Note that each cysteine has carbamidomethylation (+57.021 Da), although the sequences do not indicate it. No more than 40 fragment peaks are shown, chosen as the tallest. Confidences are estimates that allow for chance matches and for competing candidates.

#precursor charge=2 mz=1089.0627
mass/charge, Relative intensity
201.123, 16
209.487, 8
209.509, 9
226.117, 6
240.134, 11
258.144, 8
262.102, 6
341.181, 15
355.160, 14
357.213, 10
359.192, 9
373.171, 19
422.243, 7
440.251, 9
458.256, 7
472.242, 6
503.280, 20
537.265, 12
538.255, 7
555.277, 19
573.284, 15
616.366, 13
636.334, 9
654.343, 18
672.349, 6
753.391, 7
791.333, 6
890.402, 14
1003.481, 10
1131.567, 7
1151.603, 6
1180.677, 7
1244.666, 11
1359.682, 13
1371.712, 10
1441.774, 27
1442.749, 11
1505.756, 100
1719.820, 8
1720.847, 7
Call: SIGTVDVPQEAFM(ox)AVLKLDQ
Est. probability: 99%
Other contenders: none in contention
Modified residues: oxidation on M13 | Protein: Elongation factor 4 (lepA, B1XK44) | Residues: 583-602 | Neutral mass: 2176.111 Da | Residues the ladder does not order: S1-I2, P8-E10, A11-V15, K17-L18, D19-Q20
Fragment ions:
- 201.12: b2
- 226.12: int(PQ)
- 240.13: b3-H2O
- 258.14: b3
- 262.10: y2
- 341.18: b4-H2O
- 355.16: int(PQE)
- 357.21: int(KLD)
- 359.19: b4
- 373.17: int(GTVD)
- 440.25: b5-H2O
- 458.26: b5
- 503.28: y4
- 555.28: b6-H2O
- 573.28: b6
- 616.37: y5
- 654.34: b7-H2O
- 672.35: b7
- 753.39: y13^2
- 1151.60: y10
- 1505.76: y13
- 1719.82: y15

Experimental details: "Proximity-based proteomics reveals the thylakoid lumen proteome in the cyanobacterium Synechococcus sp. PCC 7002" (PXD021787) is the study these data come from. Organisms in this study: Synechococcus sp. and Picosynechococcus sp. PCC 7002. Enzymatic digestion was performed using trypsin. The data come from Q Exactive HF-X. Multiply charged fragments may be listed at their singly charged m/z, since the data were charge-deconvoluted.